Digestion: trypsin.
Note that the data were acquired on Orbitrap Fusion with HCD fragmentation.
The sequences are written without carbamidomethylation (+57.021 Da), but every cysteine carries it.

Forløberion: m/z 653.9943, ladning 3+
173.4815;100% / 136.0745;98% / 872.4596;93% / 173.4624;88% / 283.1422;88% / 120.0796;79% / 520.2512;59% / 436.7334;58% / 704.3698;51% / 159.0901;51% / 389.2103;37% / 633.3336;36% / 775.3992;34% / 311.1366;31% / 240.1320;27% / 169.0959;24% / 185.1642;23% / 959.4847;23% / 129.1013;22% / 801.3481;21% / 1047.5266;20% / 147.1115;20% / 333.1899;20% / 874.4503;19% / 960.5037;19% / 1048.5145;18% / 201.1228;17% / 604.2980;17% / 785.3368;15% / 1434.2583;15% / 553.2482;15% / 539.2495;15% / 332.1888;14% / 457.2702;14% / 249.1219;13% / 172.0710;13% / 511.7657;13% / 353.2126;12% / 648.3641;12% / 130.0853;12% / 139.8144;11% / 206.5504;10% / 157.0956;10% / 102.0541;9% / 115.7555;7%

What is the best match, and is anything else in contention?
YFATFGNLSSPAAIMGNAK (firm)

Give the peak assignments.
136.07 imm Y
872.46 y_9
283.14 a_2
120.08 imm F
520.25 y_5
436.73 y_9²⁺
704.37 y_7
389.21 y_4
633.33 y_6
775.40 y_8
311.14 b_2
240.13 internal PAA
169.10 internal PA
959.48 y_10
129.10 y_1-H2O
801.35 b_7
147.11 y_1
201.12 y_2-NH3
332.19 y_3
249.12 internal TF
172.07 internal GN
353.21 internal PAAI
130.09 y_1-NH3

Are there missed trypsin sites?
No missed sites.

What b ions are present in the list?
b2 and b7.

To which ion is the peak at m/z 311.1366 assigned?
The ion b_2 accounts for m/z 311.1366: the first 2 residues (YF), charge 1+.